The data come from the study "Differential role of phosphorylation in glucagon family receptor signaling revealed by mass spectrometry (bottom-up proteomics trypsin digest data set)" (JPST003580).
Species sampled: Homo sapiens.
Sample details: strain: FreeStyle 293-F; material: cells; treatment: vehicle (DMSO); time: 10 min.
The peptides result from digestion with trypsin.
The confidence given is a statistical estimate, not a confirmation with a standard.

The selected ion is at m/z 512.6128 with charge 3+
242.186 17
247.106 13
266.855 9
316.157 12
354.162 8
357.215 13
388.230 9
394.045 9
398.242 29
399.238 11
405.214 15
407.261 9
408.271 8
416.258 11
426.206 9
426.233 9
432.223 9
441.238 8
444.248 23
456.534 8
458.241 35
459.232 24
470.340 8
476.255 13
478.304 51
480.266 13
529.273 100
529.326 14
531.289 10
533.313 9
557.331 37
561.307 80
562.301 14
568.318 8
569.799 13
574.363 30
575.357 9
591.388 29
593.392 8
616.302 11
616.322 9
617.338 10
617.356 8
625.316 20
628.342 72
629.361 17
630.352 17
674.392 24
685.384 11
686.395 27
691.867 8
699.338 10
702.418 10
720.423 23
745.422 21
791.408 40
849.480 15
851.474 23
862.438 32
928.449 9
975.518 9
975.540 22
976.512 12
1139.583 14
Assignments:
ion	m/z
a2	242.186
b3	398.242
int. IQY	405.214
y4	458.241
int. QYLA	476.255
y5	529.273
a4	533.313
b4	561.307
y10++	569.799
y11-NH3++	625.316
y6	628.342
b5	674.392
b6	745.422
y7	791.408
y8	862.438
y9	975.518
Proposed sequence: [+57.0215]-VIQYLAYVASSHK (confidence 75%)